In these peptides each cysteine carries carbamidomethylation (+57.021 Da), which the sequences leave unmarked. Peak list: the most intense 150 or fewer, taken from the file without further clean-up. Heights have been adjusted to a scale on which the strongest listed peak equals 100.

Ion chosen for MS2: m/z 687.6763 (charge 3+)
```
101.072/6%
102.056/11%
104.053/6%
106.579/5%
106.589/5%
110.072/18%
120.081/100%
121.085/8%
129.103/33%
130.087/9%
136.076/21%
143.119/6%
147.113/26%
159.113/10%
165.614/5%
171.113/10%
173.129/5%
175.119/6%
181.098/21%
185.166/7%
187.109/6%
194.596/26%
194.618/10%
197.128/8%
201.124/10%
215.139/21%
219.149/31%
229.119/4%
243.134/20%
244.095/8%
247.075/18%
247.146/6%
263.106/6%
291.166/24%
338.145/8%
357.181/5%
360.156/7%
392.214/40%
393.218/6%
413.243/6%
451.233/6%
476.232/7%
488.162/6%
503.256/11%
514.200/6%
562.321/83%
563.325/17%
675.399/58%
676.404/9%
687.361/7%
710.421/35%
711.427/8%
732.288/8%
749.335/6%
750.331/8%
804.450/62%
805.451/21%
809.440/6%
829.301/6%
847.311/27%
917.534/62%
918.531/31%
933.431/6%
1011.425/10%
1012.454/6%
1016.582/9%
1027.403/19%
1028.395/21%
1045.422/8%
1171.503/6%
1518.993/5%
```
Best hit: MDLNEEDPTVLELGITGSK
Estimated confidence: 99%
Formula: C87H145N21O34S; Theoretical neutral mass: 2059.9984 Da; Error: +4.2 ppm; Bond coverage: 12 of 18; Measured neutral mass: 2060.007 Da
Peak identities: 147.113 y1, 291.166 y3, 392.214 y4, 562.321 y6, 675.399 y7, 804.450 y8, 917.534 y9, 1016.582 y10, 247.075 b2, 360.156 b3, 732.288 b6, 847.311 b7, 1045.422 b9, 129.103 y1-H2O, 130.087 y1-NH3, 829.301 b7-H2O, 1027.403 b9-H2O, 1028.395 b9-NH3, 143.119 int(LG-CO), 171.113 int(LG), 173.129 int(TV-CO), 197.128 int(IT-H2O), 201.124 int(TV), 215.139 int(IT), 229.119 int(DL), 243.134 int(LE), 244.095 int(NE), 488.162 int(NEED), 102.056 Imm-E, 104.053 Imm-M, 393.218 y4 M+1, 563.325 y6 M+1, 676.404 y7 M+1, 805.451 y8 M+1, 918.531 y9 M+1

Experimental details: Origin (species): Homo sapiens. Sample details: material: serum. The peptide ions were fragmented by HCD.